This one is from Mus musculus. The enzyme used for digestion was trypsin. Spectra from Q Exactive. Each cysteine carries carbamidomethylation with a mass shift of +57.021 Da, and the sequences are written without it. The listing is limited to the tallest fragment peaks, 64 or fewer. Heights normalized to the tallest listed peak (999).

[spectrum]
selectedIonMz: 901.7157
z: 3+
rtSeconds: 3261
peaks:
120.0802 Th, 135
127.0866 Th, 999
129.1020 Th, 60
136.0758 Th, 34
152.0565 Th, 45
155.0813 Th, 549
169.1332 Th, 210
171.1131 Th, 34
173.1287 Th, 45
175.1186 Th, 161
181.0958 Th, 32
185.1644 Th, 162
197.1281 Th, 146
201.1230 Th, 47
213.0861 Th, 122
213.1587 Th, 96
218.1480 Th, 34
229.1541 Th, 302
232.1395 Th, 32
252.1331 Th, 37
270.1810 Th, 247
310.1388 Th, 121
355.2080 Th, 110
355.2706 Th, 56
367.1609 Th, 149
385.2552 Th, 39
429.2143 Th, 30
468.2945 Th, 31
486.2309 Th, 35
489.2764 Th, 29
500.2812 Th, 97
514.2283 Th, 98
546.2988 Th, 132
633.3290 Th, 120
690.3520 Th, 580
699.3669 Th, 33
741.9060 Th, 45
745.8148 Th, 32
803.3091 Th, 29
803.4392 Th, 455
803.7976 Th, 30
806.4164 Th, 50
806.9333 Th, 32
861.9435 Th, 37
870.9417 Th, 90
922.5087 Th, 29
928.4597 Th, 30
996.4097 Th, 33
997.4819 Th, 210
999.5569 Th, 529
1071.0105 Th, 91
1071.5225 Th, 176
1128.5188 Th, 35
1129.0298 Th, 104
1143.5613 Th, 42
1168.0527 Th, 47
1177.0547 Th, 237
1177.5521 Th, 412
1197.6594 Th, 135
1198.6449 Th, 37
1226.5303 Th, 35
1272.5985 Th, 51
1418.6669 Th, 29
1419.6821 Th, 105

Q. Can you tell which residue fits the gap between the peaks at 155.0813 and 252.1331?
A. Subtraction gives 97.0518, which matches the residue mass of proline (P) (97.0528).

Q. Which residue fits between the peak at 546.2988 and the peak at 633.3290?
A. The match is serine (S): gap 87.0302, residue mass 87.0320.

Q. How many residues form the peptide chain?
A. 25 residues.

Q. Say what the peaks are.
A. 175.1186 is y1 +R, 232.1395 is y2 +G, 489.2764 is y5 +ASV, 546.2988 is y6 +G, 633.3290 is y7 +S, 690.3520 is y8 +G, 803.4392 is y9 +L, 999.5569 is y11 +PV, 500.2812 is y11^2, 1197.6594 is y13 +PT, 741.9060 is y15^2 +RE, 806.4164 is y16^2 +E, 870.9417 is y17^2 +E, 928.4597 is y18^2 +D, 155.0813 is b2 +GP, 252.1331 is b3 +P, 367.1609 is b4 +D, 514.2283 is b5 +F, 861.9435 is y17-H2O^2, 803.7976 is b14-H3PO4^2, 127.0866 is a2, 486.2309 is a5, 169.1332 is internal-PV-CO, 171.1131 is internal-LG, 185.1644 is internal-VL-CO, 197.1281 is internal-PV, 213.0861 is internal-PD, 213.1587 is internal-VL, 270.1810 is internal-VLG, 310.1388 is internal-PPD, 120.0802 is immonium F

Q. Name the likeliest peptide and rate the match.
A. GPPDFS[Phospho]S[Phospho]DEEREPTPVLGSGASVGR
Match confidence: 0.99

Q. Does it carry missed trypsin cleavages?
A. Missed after R11; count 1.

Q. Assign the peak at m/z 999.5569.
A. m/z 999.5569 represents y11, namely the last 11 residues (PVLGSGASVGR), charge 1+.

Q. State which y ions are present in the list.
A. y1, y2, y5, y6, y7, y8, y9, y11, y13, y15, y16, y17 and y18.